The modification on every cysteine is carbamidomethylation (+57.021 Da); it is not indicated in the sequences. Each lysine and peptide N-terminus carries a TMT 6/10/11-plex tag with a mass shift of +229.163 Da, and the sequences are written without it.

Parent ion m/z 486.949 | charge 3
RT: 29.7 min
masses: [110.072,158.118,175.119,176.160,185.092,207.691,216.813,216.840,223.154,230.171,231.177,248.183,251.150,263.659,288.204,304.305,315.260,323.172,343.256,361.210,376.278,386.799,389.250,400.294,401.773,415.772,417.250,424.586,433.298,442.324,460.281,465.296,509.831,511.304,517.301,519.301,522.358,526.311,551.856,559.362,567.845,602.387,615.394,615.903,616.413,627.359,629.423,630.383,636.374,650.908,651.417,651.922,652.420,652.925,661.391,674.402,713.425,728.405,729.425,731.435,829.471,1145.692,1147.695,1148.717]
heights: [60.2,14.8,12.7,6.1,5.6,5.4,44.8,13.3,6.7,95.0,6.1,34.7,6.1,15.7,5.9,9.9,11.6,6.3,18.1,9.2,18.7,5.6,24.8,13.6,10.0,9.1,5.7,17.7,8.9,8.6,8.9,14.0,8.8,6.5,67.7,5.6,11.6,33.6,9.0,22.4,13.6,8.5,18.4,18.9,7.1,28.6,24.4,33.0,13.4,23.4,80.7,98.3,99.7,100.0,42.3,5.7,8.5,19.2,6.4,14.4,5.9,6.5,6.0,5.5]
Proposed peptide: MVGLTTTHTLR 99%
Cleavages seen: 10 of 10 | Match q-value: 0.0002 | Protein's organism: Rattus norvegicus
Peak labels: 110.072 -> imm. H | 175.119 -> y1 | 230.171 -> intact tag | 263.659 -> y4++ | 288.204 -> y2 | 361.210 -> b1 | 389.250 -> y3 | 460.281 -> b2 | 517.301 -> b3 | 526.311 -> y4 | 602.387 -> a4 | 627.359 -> y5 | 630.383 -> b4 | 713.425 -> b5-H2O | 728.405 -> y6 | 731.435 -> b5

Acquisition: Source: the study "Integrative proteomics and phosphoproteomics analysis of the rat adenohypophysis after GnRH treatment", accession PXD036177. Biological source: Rattus norvegicus. The study asks how gonadotropin-releasing hormone (GnRH) stimulation changes protein abundance and protein phosphorylation in the rat adenohypophysis, in relation to FSH synthesis and secretion. Male rats received a GnRH analog (gonadorelin) or served as negative controls, three pooled replicates per group. Samples were TMT-labelled, combined, fractionated by high-pH HPLC and analysed for the proteome and an IMAC-enriched phosphoproteome. Conditions of this sample: material: adenohypophysis; multiplexed conditions: negative control and GnRH (gonadorelin) treated. The peptides result from digestion with trypsin. Acquisition details: instrument Q Exactive HF, fragmentation HCD.